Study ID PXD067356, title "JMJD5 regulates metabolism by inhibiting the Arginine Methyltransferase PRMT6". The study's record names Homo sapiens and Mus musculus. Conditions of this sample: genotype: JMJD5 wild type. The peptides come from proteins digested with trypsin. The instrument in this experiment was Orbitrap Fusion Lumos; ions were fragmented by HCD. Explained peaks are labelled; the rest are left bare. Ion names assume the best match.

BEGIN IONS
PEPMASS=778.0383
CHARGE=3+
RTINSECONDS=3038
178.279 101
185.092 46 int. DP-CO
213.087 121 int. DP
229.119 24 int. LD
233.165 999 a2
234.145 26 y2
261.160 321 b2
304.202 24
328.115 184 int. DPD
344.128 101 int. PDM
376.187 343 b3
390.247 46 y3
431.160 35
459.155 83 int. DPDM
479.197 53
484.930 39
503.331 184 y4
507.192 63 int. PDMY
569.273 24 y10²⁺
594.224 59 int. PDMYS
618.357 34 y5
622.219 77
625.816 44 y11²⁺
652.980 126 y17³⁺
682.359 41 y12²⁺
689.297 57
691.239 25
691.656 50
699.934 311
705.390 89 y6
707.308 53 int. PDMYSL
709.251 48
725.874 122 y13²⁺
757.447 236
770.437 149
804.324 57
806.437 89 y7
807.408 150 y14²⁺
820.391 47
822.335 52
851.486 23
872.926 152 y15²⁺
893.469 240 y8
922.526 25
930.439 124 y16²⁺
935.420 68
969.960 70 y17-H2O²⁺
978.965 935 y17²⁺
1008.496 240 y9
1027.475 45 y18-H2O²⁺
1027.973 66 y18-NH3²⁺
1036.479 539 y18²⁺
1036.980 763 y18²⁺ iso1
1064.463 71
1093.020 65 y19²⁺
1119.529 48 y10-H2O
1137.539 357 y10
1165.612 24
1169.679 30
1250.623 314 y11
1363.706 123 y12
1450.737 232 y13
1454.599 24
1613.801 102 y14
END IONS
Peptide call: FLDPDMYSLLEDSTSDLRSK
Estimated confidence: confident, 99%
Mods: none | Formula: C101H158N24O37S | Mass error: -0.4 ppm | Cleavages seen: 18 of 19 | Protein's organism: Homo sapiens | Precursor neutral mass: 2331.093 Da | Order taken from the database: S19-K20